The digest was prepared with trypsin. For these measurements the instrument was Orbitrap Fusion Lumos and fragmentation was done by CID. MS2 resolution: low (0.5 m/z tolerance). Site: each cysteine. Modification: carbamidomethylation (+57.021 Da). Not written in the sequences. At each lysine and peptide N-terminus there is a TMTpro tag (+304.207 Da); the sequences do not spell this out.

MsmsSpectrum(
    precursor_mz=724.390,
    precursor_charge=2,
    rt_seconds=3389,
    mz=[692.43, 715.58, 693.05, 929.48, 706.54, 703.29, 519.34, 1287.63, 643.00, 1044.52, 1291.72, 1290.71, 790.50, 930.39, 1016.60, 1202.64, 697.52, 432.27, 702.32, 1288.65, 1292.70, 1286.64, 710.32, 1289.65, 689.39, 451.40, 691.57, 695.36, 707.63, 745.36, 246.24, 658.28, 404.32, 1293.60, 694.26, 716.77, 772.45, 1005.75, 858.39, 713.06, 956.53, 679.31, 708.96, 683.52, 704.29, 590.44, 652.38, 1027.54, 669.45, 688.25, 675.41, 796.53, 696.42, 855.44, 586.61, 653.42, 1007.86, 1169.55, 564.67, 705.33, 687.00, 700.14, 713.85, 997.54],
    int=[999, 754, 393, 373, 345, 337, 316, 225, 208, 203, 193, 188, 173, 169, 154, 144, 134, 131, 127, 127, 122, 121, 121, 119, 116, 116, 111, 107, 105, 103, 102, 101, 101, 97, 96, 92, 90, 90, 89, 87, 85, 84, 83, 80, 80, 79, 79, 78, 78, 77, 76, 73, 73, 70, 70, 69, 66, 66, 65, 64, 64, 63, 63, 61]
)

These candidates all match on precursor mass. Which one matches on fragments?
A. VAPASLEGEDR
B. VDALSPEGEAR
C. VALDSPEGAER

The answer is B.

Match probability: 0.99
Peak annotations: {"y(2)+": 246.24, "b(1)+": 404.32, "y(4)+": 432.27, "b(2)+": 519.34, "b(3)+": 590.44, "y(6)+": 658.28, "a(4)+": 675.41, "b(4)+": 703.29, "b(4)+ isotope": 704.29, "precursor-H2O++": 715.58, "y(7)+": 745.36, "b(5)-H2O+": 772.45, "b(5)+": 790.50, "y(8)+": 858.39, "y(9)+": 929.48, "y(9)+ isotope": 930.39, "b(7)+": 1016.60, "y(10)-NH3+": 1027.54, "y(10)+": 1044.52, "b(9)+": 1202.64}